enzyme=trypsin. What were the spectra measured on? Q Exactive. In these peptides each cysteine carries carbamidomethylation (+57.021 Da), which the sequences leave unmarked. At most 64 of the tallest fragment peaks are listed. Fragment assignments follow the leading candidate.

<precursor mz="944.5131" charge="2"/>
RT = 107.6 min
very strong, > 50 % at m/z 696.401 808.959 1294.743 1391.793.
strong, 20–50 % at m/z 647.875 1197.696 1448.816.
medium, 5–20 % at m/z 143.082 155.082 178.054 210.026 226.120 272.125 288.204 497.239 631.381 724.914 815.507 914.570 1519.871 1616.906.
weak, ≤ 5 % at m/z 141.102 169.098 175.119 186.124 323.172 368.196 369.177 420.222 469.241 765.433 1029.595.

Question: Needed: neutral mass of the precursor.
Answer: Mass (neutral) 1887.012 Da, computed as (m/z − 1.00728) × 2.

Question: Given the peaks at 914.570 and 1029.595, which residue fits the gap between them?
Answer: Here the gap is 115.025, a match for aspartate (D) with its residue mass of 115.027.

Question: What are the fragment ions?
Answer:
141.10 int(PA-CO)
143.08 b2
155.08 int(GP)
169.10 int(PA)
175.12 y1
226.12 int(PAG)
272.13 b3
288.20 y2
323.17 int(PAGP)
369.18 b4
469.24 a6
497.24 b6
631.38 y5
647.88 y12²⁺
696.40 y13²⁺
724.91 y14²⁺
808.96 y16²⁺
815.51 y7
914.57 y8
1029.60 y9
1197.70 y11
1294.74 y12
1391.79 y13
1448.82 y14
1519.87 y15
1616.91 y16

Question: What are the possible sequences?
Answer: AAEPAGPPPADVALLTEIR, 99%

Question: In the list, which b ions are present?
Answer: b2, b3, b4 and b6.